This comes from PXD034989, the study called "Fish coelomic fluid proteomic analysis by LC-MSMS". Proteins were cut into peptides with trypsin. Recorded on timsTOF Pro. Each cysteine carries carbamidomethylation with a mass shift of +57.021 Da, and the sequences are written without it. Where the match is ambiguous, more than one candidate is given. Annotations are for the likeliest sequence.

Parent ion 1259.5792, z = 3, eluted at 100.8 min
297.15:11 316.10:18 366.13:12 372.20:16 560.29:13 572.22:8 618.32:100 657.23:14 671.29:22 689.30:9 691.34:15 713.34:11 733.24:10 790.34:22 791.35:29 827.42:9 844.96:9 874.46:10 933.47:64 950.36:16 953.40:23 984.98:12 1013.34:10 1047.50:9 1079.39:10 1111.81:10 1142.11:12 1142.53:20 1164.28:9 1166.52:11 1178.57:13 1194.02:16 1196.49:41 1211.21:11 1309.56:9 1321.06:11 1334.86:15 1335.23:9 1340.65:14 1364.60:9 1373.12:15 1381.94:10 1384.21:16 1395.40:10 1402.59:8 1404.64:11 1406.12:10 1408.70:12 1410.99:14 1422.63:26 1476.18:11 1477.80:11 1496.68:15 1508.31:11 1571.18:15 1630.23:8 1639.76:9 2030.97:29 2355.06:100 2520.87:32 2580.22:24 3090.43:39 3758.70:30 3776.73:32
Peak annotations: y(21)++ = 1142.53 | y(22)+ +A = 2355.06 | y(25)++ +VLI = 1340.65 | b(10)+ = 950.36 | b(12)+ +FV = 1196.49 | b(13)+ +L = 1309.56 | b(14)+ +I = 1422.63 | b(11)-H2O+ = 1079.39 | b(14)-H2O+ = 1404.64 | prec+ = 3776.73
Ranking:
* GSDNDASMTAFVLIAM(ox)QEASSLCVQSVNSLPGSM(ox)VK | 60%
Precursor neutral mass: 3775.716 Da